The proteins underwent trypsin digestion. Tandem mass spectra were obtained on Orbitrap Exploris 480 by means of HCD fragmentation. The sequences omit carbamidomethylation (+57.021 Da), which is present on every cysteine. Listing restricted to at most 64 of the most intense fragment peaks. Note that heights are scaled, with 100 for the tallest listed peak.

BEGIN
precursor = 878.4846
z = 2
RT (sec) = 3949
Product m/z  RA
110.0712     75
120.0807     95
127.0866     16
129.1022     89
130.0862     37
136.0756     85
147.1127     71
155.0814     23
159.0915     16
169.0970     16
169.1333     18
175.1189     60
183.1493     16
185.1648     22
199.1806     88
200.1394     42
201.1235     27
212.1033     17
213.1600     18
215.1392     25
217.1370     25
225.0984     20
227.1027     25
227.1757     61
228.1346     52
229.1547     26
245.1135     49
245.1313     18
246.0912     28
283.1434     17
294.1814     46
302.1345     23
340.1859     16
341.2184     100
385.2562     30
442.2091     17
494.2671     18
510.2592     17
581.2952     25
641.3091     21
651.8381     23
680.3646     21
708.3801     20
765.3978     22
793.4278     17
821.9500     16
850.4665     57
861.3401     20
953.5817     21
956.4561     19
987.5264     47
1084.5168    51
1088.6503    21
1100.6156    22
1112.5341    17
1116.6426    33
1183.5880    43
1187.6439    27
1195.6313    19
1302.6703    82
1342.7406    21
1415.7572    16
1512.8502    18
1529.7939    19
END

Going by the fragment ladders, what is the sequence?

Since the precursor at m/z 878.4846 has charge 2+, its neutral mass is 1754.955 Da.

y series, read from the C-terminus, beginning at water plus a proton (19.018):
y1 147.1127: +128.0949 = K
y2 294.1814: +147.0687 = F
y4 510.2592: +216.0778 = a gap, perhaps D + T, or E + S
y5 581.2952: +71.0360 = A
y6 680.3646: +99.0694 = V
y8 850.4665: +170.1019 = a gap, perhaps A + V, or G + L/I
y9 987.5264: +137.0599 = H
y10 1100.6156: +113.0892 = L/I
y11 1187.6439: +87.0283 = S
y12 1302.6703: +115.0264 = perhaps D
y13 1415.7572: +113.0869 = L/I
y14 1529.7939: +114.0367 = N
Difference between MH+ and the last y ion: 226.17 = perhaps L/I + L/I

b ions in order from the N-terminus, measured from a proton (1.007):
b2 227.1757: +226.1684 = perhaps L/I + L/I
b3 341.2184: +114.0427 = N

These steps get as far as <226.1684>NL<115.0264>SLH<170.1019>VA<216.0778>FK, leaving the gaps open. I and L are not distinguished.

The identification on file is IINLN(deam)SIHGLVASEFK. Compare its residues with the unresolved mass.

The gap of 226.1684 is II, calculated 226.168.
The gap of 115.0264 is N(deam), calculated 115.027.
The gap of 170.1019 is GL, calculated 170.106.
The gap of 216.0778 is SE, calculated 216.075.
Peptide mass: 1754.957 Da (calculated).

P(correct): 0.99
Peak identities:
147.1127  y1 +K
294.1814  y2 +F
510.2592  y4 +SE
581.2952  y5 +A
680.3646  y6 +V
850.4665  y8 +GL
987.5264  y9 +H
494.2671  y9^2+
1100.6156  y10 +I
1187.6439  y11 +S
1302.6703  y12 +N(deam)
651.8381  y12^2+
1415.7572  y13 +L
708.3801  y13^2+
1529.7939  y14 +N
765.3978  y14^2+
821.9500  y15^2+ +I
227.1757  b2 +II
341.2184  b3 +N
129.1022  y1-H2O
130.0862  y1-NH3
199.1806  a2
185.1648  int. LV-CO
200.1394  int. IN-CO
201.1235  int. SI
213.1600  int. LV
228.1346  int. IN
110.0712  Imm-H
120.0807  Imm-F